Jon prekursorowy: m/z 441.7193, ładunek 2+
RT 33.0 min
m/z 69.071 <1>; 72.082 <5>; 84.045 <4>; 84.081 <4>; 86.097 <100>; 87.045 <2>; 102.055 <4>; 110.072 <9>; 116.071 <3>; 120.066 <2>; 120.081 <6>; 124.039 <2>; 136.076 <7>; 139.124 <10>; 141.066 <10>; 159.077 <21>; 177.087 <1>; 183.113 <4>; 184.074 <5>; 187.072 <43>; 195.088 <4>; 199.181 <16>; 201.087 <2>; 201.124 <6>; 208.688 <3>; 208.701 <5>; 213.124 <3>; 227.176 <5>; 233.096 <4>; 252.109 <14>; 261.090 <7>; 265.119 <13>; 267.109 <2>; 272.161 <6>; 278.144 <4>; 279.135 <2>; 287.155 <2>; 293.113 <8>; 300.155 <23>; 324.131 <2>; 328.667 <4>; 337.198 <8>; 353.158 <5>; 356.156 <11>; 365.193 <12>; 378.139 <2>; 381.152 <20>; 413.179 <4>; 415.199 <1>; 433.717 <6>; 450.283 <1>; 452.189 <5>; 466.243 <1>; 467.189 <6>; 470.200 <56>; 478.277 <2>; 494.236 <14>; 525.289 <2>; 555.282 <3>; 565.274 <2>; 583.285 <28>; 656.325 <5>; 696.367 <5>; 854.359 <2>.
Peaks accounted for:
mz,ion
84.045,Imm-E-H2O
86.097,Imm-L/I
102.055,Imm-E
110.072,Imm-H
159.077,a(2)
187.072,b(2)
195.088,internal-GH
199.181,internal-II-CO
201.087,y(2)-H2O
227.176,internal-II
252.109,internal-GGH
267.109,internal-HE
272.161,a(3)
300.155,b(3)
324.131,internal-GHE
356.156,y(3)
365.193,internal-IGGH
381.152,internal-GGHE
413.179,y(4)
452.189,y(5)-H2O
470.200,y(5)
565.274,y(6)-H2O
583.285,y(6)
696.367,y(7)
First choice: GEIIGGHEA (confidence 99%)
Calculated mass: 881.4243 Da; Precursor mass error: -0.3 ppm; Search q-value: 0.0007; Protein: Granzyme B (GZMB, P10144); Position in protein: 19-27; Measured neutral mass: 881.424 Da

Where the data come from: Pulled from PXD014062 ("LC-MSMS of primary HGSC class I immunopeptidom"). Origin (species): Homo sapiens. No protease step here; the peptides were measured undigested. Acquired on Q Exactive HF.